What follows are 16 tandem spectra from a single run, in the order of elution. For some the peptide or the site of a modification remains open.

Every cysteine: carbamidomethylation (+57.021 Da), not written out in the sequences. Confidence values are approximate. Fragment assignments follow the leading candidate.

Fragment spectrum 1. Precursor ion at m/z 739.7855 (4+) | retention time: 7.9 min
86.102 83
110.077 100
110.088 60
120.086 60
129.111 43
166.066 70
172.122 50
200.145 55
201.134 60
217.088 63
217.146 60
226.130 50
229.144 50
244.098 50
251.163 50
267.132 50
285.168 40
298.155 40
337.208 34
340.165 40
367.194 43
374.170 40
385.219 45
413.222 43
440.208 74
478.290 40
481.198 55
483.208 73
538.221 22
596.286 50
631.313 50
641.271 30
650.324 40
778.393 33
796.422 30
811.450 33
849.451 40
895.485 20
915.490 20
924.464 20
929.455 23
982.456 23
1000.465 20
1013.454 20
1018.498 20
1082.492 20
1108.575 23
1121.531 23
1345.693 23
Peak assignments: nothing assigned
Proposed sequence: no confident match

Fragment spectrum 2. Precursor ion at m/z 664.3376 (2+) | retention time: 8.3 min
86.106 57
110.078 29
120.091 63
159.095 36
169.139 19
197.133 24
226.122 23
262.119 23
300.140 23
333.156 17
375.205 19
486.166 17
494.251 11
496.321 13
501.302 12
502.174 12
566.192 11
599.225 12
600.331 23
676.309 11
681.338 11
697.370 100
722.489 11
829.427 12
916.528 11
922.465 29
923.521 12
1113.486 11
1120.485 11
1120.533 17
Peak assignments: nothing assigned
Proposed sequence: unidentified

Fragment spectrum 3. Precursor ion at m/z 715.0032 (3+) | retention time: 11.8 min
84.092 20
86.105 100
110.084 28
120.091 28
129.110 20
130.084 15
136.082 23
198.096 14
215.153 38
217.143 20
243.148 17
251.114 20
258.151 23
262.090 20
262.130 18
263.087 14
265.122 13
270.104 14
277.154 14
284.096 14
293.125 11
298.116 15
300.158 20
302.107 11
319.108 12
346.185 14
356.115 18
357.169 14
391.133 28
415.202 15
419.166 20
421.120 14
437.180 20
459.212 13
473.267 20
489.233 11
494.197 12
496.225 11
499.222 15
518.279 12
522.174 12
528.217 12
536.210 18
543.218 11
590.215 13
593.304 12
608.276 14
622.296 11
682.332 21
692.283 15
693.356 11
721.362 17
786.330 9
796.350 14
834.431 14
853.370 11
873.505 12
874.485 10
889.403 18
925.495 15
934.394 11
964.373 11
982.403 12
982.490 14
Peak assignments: nothing assigned
Proposed sequence: no reliable match

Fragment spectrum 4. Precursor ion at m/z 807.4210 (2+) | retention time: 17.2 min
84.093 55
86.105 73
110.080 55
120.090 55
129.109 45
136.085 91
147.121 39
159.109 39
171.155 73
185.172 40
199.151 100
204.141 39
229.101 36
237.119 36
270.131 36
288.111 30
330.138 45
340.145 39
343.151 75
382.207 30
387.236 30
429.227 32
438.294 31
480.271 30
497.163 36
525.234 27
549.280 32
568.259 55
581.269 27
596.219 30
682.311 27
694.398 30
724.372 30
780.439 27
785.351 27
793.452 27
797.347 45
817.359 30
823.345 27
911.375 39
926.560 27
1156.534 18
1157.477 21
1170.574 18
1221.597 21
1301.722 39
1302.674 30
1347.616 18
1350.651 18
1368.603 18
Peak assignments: nothing assigned
Proposed sequence: unknown

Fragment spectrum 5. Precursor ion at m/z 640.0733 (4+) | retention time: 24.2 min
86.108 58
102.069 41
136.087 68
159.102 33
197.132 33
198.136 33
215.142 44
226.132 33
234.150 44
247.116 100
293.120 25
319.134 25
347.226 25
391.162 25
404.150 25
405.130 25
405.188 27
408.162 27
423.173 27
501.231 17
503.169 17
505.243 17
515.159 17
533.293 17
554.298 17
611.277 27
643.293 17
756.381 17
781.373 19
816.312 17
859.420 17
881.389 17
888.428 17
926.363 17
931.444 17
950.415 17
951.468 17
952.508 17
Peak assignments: 533.293 -> y5 | 293.120 -> b2 +YE | 611.277 -> b10(2+) | 931.444 -> b15(2+)
Proposed sequence: YESINSHNLYLYVKHYLSSAR, 60%

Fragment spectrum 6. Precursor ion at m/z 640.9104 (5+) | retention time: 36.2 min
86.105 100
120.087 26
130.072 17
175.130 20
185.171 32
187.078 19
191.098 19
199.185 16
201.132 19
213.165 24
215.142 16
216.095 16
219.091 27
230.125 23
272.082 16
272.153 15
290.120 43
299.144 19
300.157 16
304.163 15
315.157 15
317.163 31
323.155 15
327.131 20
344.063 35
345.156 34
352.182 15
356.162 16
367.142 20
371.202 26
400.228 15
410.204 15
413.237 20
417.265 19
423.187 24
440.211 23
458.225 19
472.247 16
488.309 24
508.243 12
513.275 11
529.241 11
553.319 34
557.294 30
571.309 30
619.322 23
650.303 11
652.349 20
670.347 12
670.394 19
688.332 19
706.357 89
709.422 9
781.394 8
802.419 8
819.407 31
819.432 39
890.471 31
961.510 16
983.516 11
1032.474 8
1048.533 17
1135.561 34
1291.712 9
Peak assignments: nothing assigned
Proposed sequence: no reliable match

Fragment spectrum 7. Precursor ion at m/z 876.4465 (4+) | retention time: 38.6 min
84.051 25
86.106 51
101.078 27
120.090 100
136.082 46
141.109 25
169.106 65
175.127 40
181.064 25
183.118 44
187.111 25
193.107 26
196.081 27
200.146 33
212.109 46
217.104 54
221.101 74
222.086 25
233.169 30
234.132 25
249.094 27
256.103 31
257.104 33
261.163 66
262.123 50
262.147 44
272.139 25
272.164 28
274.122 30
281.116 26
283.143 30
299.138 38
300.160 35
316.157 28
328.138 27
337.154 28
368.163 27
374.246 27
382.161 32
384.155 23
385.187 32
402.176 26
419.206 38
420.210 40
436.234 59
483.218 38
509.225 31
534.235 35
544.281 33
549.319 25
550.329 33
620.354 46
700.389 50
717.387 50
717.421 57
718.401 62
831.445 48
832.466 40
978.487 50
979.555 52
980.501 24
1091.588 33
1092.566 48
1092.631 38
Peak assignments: nothing assigned
Proposed sequence: no peptide assigned
Seems to contain ions of: GSQNFMFGYGAGTDVLFNPAIFNR, charge 3, m/z 875.08; its peaks: 436.234 -> y3 | 534.235 -> b5 | 549.319 -> y4 | 620.354 -> y5 | 831.445 -> y7 | 1091.588 -> y9

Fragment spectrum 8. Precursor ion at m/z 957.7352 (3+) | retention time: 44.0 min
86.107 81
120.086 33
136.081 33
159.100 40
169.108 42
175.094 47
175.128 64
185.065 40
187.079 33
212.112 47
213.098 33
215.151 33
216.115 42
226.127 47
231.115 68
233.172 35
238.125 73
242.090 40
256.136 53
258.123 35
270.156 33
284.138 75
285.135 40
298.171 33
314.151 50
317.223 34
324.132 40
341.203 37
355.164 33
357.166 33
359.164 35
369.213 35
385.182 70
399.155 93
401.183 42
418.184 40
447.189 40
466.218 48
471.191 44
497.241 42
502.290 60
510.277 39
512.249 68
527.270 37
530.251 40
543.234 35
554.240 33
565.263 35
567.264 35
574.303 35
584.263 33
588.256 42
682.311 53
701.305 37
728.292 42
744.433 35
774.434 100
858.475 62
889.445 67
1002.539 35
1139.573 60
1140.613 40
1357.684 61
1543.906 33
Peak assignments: 567.264 -> y9(2+) | 466.218 -> b4 | 701.305 -> b12(2+)
Proposed sequence: EAQHM[+15.9949]PKGFFDPYSSNLNHWDSTF, 60%; alternatively GGSGGSYGRGSRGGSGGSYGGGGSGGGYGGGSGSR at M+1, 10%

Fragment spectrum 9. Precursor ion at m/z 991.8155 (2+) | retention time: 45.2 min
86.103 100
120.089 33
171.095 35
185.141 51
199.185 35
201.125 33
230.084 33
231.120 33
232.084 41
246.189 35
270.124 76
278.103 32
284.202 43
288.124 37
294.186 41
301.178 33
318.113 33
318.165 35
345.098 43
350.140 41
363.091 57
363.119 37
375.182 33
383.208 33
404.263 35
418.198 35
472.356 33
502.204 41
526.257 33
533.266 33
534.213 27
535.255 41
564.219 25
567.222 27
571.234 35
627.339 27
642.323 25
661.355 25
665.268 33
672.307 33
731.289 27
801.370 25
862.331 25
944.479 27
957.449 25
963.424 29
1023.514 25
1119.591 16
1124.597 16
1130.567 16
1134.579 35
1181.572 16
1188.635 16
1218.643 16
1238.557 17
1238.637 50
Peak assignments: nothing assigned
Proposed sequence: unassigned

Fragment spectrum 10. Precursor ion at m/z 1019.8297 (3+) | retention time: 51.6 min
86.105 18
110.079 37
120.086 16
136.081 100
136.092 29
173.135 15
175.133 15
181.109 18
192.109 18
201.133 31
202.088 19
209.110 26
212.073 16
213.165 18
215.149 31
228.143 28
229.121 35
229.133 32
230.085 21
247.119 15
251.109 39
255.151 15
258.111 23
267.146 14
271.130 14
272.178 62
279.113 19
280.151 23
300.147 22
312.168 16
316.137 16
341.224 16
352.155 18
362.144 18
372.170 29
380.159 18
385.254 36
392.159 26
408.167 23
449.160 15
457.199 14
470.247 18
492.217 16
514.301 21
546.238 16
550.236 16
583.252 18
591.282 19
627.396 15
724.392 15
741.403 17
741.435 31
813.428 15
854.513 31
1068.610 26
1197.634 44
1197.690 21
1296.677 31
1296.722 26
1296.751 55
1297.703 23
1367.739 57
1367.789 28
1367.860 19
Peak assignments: nothing assigned
Proposed sequence: unidentified

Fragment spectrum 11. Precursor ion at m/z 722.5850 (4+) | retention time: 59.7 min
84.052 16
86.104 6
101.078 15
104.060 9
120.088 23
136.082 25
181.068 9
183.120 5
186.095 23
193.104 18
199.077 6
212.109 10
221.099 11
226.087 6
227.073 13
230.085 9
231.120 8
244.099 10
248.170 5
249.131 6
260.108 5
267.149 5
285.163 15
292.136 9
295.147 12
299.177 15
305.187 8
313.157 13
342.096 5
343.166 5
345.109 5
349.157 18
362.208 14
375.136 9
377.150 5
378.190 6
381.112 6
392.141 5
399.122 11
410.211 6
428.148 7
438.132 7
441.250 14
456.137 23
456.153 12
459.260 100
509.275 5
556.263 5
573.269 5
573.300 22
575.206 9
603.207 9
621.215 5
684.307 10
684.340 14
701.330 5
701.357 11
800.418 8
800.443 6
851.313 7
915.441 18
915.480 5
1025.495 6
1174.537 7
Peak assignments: nothing assigned
Proposed sequence: unidentified

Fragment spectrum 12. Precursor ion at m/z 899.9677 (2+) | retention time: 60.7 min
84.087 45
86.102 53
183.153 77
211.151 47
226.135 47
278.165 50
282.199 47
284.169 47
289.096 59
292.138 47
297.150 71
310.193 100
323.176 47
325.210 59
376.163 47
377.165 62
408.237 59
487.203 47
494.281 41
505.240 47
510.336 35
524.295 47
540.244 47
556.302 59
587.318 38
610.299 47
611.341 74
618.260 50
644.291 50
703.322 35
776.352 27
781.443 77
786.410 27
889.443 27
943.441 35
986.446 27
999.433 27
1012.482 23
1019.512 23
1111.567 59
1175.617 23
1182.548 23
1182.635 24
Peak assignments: nothing assigned
Proposed sequence: none found

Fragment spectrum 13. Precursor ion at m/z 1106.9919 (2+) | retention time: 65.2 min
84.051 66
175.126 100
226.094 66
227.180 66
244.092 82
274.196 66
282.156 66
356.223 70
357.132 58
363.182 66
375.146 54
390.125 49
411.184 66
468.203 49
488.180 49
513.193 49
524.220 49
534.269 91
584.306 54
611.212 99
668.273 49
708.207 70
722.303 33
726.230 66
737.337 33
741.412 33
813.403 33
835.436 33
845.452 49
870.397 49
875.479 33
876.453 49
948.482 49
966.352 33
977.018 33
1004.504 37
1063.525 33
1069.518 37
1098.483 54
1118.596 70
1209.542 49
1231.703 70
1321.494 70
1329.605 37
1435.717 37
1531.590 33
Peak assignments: nothing assigned
Proposed sequence: unidentified

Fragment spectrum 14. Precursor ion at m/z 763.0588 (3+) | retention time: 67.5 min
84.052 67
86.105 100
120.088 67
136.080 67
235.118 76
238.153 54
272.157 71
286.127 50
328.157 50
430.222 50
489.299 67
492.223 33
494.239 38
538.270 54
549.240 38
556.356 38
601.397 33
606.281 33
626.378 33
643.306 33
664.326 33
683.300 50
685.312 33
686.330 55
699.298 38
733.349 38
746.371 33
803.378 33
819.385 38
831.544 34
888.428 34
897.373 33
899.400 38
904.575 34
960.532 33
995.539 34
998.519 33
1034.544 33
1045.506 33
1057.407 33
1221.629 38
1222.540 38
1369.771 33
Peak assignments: nothing assigned
Proposed sequence: none found

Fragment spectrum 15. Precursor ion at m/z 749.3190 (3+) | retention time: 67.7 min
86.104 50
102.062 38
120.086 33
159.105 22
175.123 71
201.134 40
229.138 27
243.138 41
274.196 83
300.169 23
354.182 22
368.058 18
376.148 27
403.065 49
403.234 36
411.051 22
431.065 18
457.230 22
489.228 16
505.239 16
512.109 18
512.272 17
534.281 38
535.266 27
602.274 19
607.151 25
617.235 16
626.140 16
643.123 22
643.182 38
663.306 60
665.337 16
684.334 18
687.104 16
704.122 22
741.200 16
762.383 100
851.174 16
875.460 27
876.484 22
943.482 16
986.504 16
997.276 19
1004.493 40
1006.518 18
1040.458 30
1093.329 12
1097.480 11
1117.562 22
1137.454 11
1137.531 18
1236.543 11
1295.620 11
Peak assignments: nothing assigned
Proposed sequence: not identified

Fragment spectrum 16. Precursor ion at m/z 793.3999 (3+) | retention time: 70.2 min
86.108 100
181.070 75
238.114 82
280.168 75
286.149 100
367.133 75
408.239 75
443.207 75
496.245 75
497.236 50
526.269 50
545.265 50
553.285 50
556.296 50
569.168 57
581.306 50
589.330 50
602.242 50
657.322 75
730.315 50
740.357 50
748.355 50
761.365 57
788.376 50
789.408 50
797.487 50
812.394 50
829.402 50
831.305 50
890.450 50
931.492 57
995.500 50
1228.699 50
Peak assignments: nothing assigned
Proposed sequence: no reliable match

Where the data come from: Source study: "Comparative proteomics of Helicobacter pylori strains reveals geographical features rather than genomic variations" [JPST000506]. Sample conditions: organism: Helicobacter pylori. The digest was prepared with trypsin.